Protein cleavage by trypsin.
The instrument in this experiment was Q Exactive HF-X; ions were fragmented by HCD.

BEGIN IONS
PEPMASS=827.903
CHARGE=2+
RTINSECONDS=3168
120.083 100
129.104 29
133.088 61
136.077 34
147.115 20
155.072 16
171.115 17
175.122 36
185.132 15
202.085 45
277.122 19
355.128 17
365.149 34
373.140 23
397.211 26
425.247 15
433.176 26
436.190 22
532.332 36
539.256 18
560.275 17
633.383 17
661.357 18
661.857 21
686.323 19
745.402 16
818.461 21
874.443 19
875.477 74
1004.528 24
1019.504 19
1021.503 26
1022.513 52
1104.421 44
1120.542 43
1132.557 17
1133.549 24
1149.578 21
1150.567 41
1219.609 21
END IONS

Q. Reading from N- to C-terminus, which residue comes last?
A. Lysine, i.e. K.

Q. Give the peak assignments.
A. y1+ +K at 147.115; y4+ +YDN at 539.256; y5+ +F at 686.323; y8+ +GLY at 1019.504; y9+ +T at 1120.542; y10+ +V at 1219.609; b2+ +SN at 202.085; b3+ +Y at 365.149; b4+ +A at 436.190; y1-H2O+ at 129.104; immonium F at 120.083; immonium Y at 136.077

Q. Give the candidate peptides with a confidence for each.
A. SNYAVTGLYFYDNK
Estimated confidence: very strong, 99%

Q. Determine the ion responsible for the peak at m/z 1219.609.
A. What appears at m/z 1219.609 is y10+, namely the last 10 residues (VTGLYFYDNK), charge 1+.

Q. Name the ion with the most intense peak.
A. m/z 120.083 is identified as immonium F, representing the immonium ion of phenylalanine.

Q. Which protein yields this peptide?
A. Glucose-1-phosphate thymidylyltransferase (rfbA, A0A2R7ZXY9, Carnobacterium divergens), residues 166 to 179 (not unique: other genes encoding it, 1).